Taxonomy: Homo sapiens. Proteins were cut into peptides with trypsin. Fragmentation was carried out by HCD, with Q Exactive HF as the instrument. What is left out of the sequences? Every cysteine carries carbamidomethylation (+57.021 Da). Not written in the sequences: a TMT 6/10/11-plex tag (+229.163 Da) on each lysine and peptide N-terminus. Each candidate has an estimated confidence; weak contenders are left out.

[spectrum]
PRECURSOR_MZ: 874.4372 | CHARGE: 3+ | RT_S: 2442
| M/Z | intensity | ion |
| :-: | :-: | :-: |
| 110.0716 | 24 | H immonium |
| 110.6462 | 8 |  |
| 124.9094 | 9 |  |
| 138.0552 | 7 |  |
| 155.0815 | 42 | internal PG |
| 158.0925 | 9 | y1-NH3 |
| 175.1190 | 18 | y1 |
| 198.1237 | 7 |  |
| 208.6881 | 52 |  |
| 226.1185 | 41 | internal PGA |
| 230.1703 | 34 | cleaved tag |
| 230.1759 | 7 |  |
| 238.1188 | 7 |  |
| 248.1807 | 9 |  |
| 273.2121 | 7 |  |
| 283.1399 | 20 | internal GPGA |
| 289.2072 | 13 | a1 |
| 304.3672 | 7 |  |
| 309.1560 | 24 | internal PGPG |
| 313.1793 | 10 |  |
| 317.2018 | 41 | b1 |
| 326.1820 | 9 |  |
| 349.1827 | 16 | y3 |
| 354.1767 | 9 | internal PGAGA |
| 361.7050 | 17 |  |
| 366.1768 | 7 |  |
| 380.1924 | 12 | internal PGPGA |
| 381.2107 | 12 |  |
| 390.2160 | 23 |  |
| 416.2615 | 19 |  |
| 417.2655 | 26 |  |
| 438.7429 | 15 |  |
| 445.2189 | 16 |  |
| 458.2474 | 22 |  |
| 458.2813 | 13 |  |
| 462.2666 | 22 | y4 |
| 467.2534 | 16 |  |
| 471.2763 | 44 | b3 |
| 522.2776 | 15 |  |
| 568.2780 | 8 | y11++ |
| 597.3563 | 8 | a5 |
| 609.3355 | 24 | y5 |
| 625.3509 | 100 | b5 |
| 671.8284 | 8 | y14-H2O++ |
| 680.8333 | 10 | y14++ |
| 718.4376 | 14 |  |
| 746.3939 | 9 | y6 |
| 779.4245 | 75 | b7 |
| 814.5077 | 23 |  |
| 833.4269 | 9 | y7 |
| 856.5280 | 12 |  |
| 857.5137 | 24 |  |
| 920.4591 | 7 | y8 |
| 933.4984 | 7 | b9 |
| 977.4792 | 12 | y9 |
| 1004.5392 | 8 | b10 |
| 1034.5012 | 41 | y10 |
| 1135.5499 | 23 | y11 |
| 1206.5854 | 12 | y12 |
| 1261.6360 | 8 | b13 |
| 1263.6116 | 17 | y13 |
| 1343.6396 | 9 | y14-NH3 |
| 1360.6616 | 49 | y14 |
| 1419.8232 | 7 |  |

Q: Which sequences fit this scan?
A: SPGPGPGPGAGAEPGATGGSSHFISSR
Assignment confidence: firm